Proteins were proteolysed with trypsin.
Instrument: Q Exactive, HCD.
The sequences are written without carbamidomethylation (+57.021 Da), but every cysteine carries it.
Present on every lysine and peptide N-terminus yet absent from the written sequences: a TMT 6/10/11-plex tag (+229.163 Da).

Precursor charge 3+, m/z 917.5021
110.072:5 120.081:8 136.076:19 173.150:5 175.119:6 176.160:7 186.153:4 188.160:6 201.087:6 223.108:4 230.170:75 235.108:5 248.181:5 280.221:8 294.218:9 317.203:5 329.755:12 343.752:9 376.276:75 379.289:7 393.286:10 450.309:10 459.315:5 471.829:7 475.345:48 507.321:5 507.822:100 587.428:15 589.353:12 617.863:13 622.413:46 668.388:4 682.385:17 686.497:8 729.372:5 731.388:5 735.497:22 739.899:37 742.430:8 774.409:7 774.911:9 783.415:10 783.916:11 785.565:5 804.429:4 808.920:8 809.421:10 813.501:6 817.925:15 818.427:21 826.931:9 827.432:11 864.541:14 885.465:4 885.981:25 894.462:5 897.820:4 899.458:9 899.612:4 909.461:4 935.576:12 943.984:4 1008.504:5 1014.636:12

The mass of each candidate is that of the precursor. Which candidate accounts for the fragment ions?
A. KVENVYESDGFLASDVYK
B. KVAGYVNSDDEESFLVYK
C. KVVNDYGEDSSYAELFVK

C, i.e. KVVNDYGEDSSYAELFVK.

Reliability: almost certain, 99%
Ion assignments:
120.08,imm F
136.08,imm Y
201.09,int(AE)
230.17,intact tag
235.11,int(YA)
294.22,b1++
343.75,b2++
376.28,y1
393.29,b3++
450.31,b4++
475.35,y2
507.82,b5++
587.43,b1
589.35,b6++
617.86,b7++
622.41,y3
682.39,b8++
686.50,b2
731.39,b9-NH3++
735.50,y4
739.90,b9++
774.41,b10-H2O++
774.91,b10-H2O++ iso1
783.42,b10++
783.92,b10++ iso1
785.57,b3
817.93,b11-H2O++
818.43,b11-H2O++ iso1
826.93,b11++
827.43,b11++ iso1
864.54,y5
899.46,b12-H2O++
899.61,b4
935.58,y6
943.98,b13++
1008.50,b14++
1014.64,b5